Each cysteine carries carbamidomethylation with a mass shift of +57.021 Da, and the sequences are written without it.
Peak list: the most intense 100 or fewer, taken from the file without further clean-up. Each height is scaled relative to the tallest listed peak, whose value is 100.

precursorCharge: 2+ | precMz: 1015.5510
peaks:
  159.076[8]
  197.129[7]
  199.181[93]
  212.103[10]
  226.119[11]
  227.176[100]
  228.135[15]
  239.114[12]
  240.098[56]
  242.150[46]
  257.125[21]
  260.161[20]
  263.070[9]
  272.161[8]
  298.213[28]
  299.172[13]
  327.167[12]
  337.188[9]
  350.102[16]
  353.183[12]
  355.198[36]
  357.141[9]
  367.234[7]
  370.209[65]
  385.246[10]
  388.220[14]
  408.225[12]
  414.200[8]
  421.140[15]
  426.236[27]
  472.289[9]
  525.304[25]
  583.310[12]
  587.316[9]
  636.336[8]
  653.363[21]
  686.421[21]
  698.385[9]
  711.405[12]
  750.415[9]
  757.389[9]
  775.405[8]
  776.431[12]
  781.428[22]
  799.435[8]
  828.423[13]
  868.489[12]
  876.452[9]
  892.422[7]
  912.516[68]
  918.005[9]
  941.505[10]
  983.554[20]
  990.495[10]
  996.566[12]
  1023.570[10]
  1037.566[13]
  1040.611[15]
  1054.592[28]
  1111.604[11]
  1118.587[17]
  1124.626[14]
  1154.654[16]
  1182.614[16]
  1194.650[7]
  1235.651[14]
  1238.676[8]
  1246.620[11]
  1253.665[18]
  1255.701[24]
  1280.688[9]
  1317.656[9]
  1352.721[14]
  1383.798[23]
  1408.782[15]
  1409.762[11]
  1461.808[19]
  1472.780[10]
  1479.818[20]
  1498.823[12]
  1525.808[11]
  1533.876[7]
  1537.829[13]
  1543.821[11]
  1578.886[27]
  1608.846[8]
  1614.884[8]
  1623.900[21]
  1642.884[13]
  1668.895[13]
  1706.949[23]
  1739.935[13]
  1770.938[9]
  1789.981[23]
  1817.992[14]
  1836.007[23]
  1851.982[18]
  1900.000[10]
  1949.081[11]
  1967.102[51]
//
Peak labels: 199.18 is a(2) | 227.18 is b(2) | 242.15 is y(2)-H2O | 260.16 is y(2) | 272.16 is LAS internal | 298.21 is b(3) | 299.17 is AVQ internal | 337.19 is KPE-H2O internal | 350.10 is SM(+15.99)D internal | 355.20 is KPE internal | 367.23 is b(4)-H2O | 370.21 is y(3)-H2O | 385.25 is b(4) | 388.22 is y(3) | 421.14 is ASM(+15.99)D internal | 426.24 is PEKA internal | 472.29 is KTNK internal | 525.30 is PEKAV internal | 583.31 is b(6)-CH4SO | 653.36 is PEKAVQ internal | 686.42 is y(6) | 711.41 is b(7)-CH4SO | 757.39 is b(7)-H2O | 775.41 is b(7) | 876.45 is b(8) | 912.52 is y(8) | 983.55 is precursor-CH4SO++ | 990.50 is b(9) | 1040.61 is y(9) | 1054.59 is b(10)-CH4SO | 1118.59 is b(10) | 1154.65 is y(10) | 1238.68 is y(11)-NH3 | 1255.70 is y(11) | 1280.69 is b(12)-CH4SO | 1383.80 is y(12) | 1408.78 is b(13)-CH4SO | 1472.78 is b(13) | 1479.82 is b(14)-CH4SO | 1498.82 is y(13) | 1525.81 is b(14)-H2O | 1543.82 is b(14) | 1578.89 is b(15)-CH4SO | 1614.88 is a(15) | 1642.88 is b(15) | 1668.90 is y(15)-CH4SO | 1706.95 is b(16)-CH4SO | 1739.94 is y(16)-CH4SO | 1770.94 is b(16) | 1900.00 is y(17)-NH3
Matches:
  ILASM(+15.99)DKTNKPEKAVQQL - confident, 99%
Modifications: oxidation on M5; Formula: C87H152N24O29S; Precursor mass error: -0.2 ppm; Share of listed intensity explained: 60%; Backbone bonds with an ion: 14 of 17; Protein match: Synaptonemal complex protein 4 (syp-4, Q9N5K3); Position in protein: 271-288; Organism: Caenorhabditis elegans; Precursor neutral mass: 2029.087 Da

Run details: The biological material was derived from Caenorhabditis elegans. Conditions of this sample: strain: syp-4::ha(ie29); gfp::cosa-1(meIs8); genotype: HA-tagged SYP-4, GFP-tagged COSA-1; material: meiotic nuclei from germline; time: young adult (48 hours after L1); medium: peptone-enriched nematode growth medium with E. coli OP50; treatment: bait: anti-HA antibody (SYP-4::HA); extract: anti-HA immunoprecipitation, in-gel digestion. Digestion was done with chymotrypsin.